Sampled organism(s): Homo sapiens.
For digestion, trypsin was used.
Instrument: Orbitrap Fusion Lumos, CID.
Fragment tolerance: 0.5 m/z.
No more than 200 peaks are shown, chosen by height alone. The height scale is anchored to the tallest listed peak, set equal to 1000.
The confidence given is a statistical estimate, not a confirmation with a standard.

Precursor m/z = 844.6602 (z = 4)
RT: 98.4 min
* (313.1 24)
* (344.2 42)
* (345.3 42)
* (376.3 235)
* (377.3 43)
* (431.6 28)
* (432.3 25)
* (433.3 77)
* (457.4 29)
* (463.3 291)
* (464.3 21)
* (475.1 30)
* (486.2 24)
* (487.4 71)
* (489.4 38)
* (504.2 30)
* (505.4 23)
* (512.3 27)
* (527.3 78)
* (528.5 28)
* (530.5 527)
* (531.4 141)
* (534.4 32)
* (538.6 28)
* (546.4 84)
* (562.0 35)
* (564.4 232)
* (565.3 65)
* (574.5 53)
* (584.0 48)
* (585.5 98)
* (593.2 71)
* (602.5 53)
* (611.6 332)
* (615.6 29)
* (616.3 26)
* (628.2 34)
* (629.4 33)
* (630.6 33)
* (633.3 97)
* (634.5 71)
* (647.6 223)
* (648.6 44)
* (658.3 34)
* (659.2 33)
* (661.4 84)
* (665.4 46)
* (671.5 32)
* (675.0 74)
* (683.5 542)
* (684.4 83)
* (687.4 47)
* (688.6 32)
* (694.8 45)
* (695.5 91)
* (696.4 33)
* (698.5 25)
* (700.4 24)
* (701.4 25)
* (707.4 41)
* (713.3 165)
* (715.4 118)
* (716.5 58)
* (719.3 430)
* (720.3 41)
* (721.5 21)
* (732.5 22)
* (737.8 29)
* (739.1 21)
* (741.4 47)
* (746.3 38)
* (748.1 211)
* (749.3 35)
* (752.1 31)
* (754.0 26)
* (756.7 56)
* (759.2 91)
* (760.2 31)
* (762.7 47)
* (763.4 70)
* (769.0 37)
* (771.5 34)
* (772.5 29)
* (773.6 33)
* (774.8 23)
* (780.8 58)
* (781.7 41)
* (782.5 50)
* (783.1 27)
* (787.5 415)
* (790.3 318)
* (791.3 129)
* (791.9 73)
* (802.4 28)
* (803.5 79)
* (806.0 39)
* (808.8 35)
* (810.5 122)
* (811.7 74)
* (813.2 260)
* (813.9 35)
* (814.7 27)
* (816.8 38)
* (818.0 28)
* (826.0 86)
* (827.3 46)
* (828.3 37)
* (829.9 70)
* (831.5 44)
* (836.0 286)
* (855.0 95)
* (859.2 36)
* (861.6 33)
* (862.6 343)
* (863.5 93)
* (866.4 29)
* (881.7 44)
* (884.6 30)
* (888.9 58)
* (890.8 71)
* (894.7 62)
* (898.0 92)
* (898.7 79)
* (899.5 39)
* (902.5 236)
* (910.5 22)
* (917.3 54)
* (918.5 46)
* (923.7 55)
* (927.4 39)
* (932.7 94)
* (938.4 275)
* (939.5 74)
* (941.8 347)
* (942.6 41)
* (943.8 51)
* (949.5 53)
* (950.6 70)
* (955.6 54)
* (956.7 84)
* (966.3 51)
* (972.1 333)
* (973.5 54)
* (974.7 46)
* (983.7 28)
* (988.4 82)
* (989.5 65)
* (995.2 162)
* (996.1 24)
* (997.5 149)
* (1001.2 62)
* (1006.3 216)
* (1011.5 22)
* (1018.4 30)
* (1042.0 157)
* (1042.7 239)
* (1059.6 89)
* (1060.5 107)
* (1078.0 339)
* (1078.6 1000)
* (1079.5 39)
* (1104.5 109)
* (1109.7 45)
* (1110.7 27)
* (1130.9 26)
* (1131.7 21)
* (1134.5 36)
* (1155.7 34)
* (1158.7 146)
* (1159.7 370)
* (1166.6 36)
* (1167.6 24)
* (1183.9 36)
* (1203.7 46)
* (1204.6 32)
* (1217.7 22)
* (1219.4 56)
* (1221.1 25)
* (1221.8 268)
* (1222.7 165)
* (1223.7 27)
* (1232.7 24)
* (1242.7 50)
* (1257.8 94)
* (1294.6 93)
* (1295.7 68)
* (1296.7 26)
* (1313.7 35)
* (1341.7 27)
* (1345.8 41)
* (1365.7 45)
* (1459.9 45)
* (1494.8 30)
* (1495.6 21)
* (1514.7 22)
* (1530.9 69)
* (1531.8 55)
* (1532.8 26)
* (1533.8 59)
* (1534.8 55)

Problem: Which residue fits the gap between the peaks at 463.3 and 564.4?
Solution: Subtraction gives 101.1, which matches the residue mass of threonine (T) (101.0).

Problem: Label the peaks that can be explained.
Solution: [(683.5, "b10++"), (941.8, "y13++"), (862.6, "b5"), (1078.0, "b15++"), (611.6, "y9++"), (790.3, "y10++"), (463.3, "y2"), (1221.8, "y9"), (376.3, "y1"), (564.4, "y3"), (1006.3, "y14++"), (1222.7, "y9 iso1"), (1042.0, "y15++"), (810.5, "y5"), (932.7, "y13-H2O++"), (1257.8, "y19++"), (863.5, "b5 iso1"), (1294.6, "b9"), (898.0, "y12++"), (695.5, "y4"), (826.0, "b13-H2O++"), (546.4, "y3-H2O"), (763.4, "b4"), (1295.7, "b9 iso1"), (565.3, "y3 iso1"), (949.5, "b6"), (1365.7, "b10"), (377.3, "y1 iso1"), (1166.6, "b8"), (696.4, "y4 iso1"), (1167.6, "b8 iso1"), (464.3, "y2 iso1")]

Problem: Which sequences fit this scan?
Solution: (+229.16)-C(+57.02)IMEVSC(+57.02)GQAESSEK(+229.16)PNAEDMTSK(+229.16)
Reliability: 99%
Next best: none found

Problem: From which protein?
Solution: Isoform 3 of Protein arginine N-methyltransferase 1 (PRMT1, Q99873-3), residues 9 to 32 (shared; other genes: 1).

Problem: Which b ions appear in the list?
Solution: b4, b5, b6, b8, b9, b10 and b15.

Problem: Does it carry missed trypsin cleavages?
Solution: None.